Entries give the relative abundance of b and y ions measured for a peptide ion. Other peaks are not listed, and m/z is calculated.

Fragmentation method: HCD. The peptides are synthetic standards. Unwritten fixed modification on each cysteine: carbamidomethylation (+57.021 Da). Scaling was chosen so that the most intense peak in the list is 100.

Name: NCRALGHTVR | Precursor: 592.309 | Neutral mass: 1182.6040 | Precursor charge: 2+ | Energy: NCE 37
mz & height & Ion \\
175.119 & 100 & y1 \\
753.437 & 43 & y7 \\
569.315 & 36 & y5 \\
405.195 & 26 & b7^2 \\
682.399 & 24 & y6 \\
455.719 & 18 & b8^2 \\
512.294 & 15 & y4 \\
1009.500 & 14 & b9 \\
431.182 & 13 & b3 \\
672.325 & 13 & b6 \\
275.081 & 12 & b2 \\
809.384 & 11 & b7 \\
274.187 & 8 & y2 \\
375.235 & 7 & y3 \\
455.272 & 7 & y8^2 \\
910.431 & 7 & b8 \\
285.161 & 6 & y5^2 \\
505.253 & 6 & b9^2 \\
615.303 & 6 & b5 \\
//

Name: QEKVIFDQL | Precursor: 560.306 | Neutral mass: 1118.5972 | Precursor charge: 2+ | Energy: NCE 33
mz & height & Ion \\
132.102 & 100 & y1 \\
485.272 & 74 & b4 \\
598.356 & 69 & b5 \\
860.451 & 67 & b7 \\
260.160 & 48 & y2 \\
745.424 & 40 & b6 \\
430.729 & 38 & b7^2 \\
258.108 & 33 & b2 \\
988.510 & 24 & b8 \\
386.203 & 21 & b3 \\
862.503 & 21 & y7 \\
375.187 & 19 & y3 \\
522.256 & 19 & y4 \\
494.759 & 12 & b8^2 \\
734.408 & 12 & y6 \\
//

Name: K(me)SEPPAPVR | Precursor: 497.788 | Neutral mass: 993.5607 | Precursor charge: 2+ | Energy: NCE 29
mz & height & Ion \\
636.383 & 100 & y6 \\
359.193 & 43 & b3 \\
852.457 & 27 & y8 \\
175.119 & 15 & y1 \\
539.330 & 13 & y5 \\
765.425 & 13 & y7 \\
318.695 & 11 & y6^2 \\
624.335 & 9 & b6 \\
230.150 & 8 & b2 \\
820.456 & 8 & b8 \\
371.240 & 3 & y3 \\
361.198 & 1 & b7^2 \\
456.245 & 1 & b4 \\
//

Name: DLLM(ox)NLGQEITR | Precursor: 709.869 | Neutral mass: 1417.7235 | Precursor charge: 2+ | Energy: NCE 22
mz & height & Ion \\
703.373 & 100 & y6 \\
595.814 & 68 & y10^2 \\
716.365 & 36 & b6 \\
930.500 & 32 & y8 \\
539.271 & 27 & y9^2 \\
1077.536 & 26 & y9 \\
276.167 & 24 & y2 \\
229.118 & 23 & b2 \\
342.202 & 20 & b3 \\
489.238 & 20 & b4 \\
518.293 & 15 & y4 \\
816.457 & 15 & y7 \\
389.251 & 11 & y3 \\
603.281 & 11 & b5 \\
646.352 & 11 & y5 \\
175.119 & 9 & y1 \\
652.356 & 6 & y11^2 \\
1030.487 & 5 & b9 \\
1143.571 & 5 & b10 \\
1190.620 & 5 & y10 \\
773.386 & 3 & b7 \\
901.445 & 3 & b8 \\
1244.619 & 2 & b11 \\
//

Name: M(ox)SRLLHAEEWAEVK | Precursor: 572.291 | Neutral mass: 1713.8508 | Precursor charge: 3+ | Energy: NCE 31
mz & height & Ion \\
542.266 & 100 & b9^2 \\
735.346 & 100 & b12^2 \\
377.705 & 83 & b6^2 \\
670.824 & 83 & b11^2 \\
147.113 & 75 & y1 \\
246.181 & 75 & y2 \\
617.344 & 67 & b5 \\
635.306 & 50 & b10^2 \\
961.463 & 50 & y8 \\
477.745 & 33 & b8^2 \\
890.425 & 33 & y7 \\
413.224 & 25 & b7^2 \\
632.340 & 25 & y5 \\
754.403 & 25 & b6 \\
761.383 & 25 & y6 \\
446.261 & 17 & y4 \\
549.764 & 17 & y9^2 \\
504.260 & 8 & b4 \\
606.306 & 8 & y10^2 \\
1083.525 & 8 & b9 \\
//

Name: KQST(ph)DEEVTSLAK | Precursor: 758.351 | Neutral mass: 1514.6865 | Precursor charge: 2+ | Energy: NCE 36
mz & height & Ion \\
147.113 & 100 & y1 \\
218.150 & 92 & y2 \\
898.319 & 56 & b7 \\
519.314 & 54 & y5 \\
876.467 & 48 & y8 \\
418.266 & 40 & y4 \\
257.161 & 31 & b2 \\
331.234 & 27 & y3 \\
991.494 & 25 & y9 \\
997.387 & 25 & b8 \\
618.382 & 19 & y6 \\
747.425 & 19 & y7 \\
344.193 & 15 & b3 \\
//

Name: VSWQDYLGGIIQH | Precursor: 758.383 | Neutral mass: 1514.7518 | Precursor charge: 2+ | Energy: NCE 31
mz & height & Ion \\
156.077 & 100 & y1 \\
624.346 & 79 & y6 \\
1015.521 & 51 & y9 \\
737.430 & 46 & y7 \\
397.219 & 32 & y3 \\
900.494 & 31 & y8 \\
284.135 & 21 & y2 \\
567.325 & 17 & y5 \\
1143.579 & 16 & y10 \\
616.273 & 8 & b5 \\
665.333 & 8 & y11^2 \\
187.108 & 7 & b2 \\
510.303 & 7 & y4 \\
1329.659 & 6 & y11 \\
373.187 & 4 & b3 \\
501.246 & 4 & b4 \\
572.293 & 3 & y10^2 \\
779.336 & 3 & b6 \\
892.420 & 2 & b7 \\
1416.691 & 2 & y12 \\
//

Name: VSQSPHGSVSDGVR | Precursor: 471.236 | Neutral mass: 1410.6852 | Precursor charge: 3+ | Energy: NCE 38
mz & height & Ion \\
776.390 & 100 & y8 \\
331.209 & 81 & y3 \\
457.228 & 73 & y9^2 \\
1010.501 & 31 & y10 \\
913.449 & 28 & y9 \\
719.368 & 22 & y7 \\
175.119 & 20 & y1 \\
505.754 & 18 & y10^2 \\
533.268 & 16 & y5 \\
632.336 & 11 & y6 \\
187.108 & 10 & b2 \\
1097.533 & 10 & y11 \\
656.816 & 9 & y13^2 \\
446.236 & 5 & y4 \\
549.270 & 5 & y11^2 \\
274.187 & 2 & y2 \\
//

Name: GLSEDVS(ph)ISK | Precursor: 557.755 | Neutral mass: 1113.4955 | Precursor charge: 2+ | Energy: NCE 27
mz & height & Ion \\
944.397 & 100 & y8 \\
171.113 & 41 & b2 \\
728.323 & 36 & y6 \\
857.365 & 18 & y7 \\
514.227 & 16 & y4 \\
234.145 & 15 & y2 \\
472.702 & 14 & y8^2 \\
147.113 & 12 & y1 \\
258.145 & 12 & b3 \\
613.296 & 10 & y5 \\
347.229 & 4 & y3 \\
//

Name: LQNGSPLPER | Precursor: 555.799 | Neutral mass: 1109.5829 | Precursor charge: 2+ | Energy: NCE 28
mz & height & Ion \\
869.448 & 100 & y8 \\
611.351 & 47 & y5 \\
242.150 & 46 & b2 \\
755.405 & 20 & y7 \\
401.214 & 19 & y3 \\
698.383 & 10 & y6 \\
356.193 & 7 & b3 \\
175.119 & 6 & y1 \\
500.246 & 4 & b5 \\
306.179 & 3 & y5^2 \\
514.298 & 3 & y4 \\
413.214 & 2 & b4 \\
997.506 & 2 & y9 \\
//